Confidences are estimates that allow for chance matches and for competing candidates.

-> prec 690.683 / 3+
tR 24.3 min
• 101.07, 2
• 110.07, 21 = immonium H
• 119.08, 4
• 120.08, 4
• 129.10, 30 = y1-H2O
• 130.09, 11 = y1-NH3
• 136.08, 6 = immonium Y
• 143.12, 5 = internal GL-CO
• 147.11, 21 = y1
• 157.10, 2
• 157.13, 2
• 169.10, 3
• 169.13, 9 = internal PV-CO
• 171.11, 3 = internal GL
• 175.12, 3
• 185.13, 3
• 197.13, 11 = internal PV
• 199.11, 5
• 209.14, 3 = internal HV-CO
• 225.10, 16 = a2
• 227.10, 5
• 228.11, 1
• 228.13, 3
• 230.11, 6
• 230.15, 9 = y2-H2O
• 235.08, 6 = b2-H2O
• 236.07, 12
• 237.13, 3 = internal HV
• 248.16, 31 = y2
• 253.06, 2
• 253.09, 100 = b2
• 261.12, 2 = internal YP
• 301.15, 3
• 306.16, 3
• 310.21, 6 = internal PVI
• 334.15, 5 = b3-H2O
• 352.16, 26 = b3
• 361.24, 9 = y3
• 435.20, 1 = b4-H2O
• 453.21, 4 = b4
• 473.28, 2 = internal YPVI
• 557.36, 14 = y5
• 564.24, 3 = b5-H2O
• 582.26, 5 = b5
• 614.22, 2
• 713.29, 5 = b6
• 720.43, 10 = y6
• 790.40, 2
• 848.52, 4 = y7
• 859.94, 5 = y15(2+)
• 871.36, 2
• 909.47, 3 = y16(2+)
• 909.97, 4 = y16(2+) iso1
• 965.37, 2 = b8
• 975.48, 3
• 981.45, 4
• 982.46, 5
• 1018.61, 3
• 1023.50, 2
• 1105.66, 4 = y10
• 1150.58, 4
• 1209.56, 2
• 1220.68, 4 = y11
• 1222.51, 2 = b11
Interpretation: DHVTEMHDSGLKYPVITK, probability 99%
Modified residues: none; Molecular formula: C91H144N24O29S; Calculated monoisotopic mass: 2069.0252 Da; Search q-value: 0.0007; Precursor neutral mass: 2069.027 Da

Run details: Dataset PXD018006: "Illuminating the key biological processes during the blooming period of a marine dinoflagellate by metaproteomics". organism=Prorocentrum donghaiense. The sample: material: cells (field phytoplankton); setting: coastal sea, dinoflagellate bloom area; extract: tryptic peptides, high-pH reversed-phase fraction. The sample was digested using trypsin. Tandem mass spectra were obtained on Q Exactive HF by means of HCD fragmentation.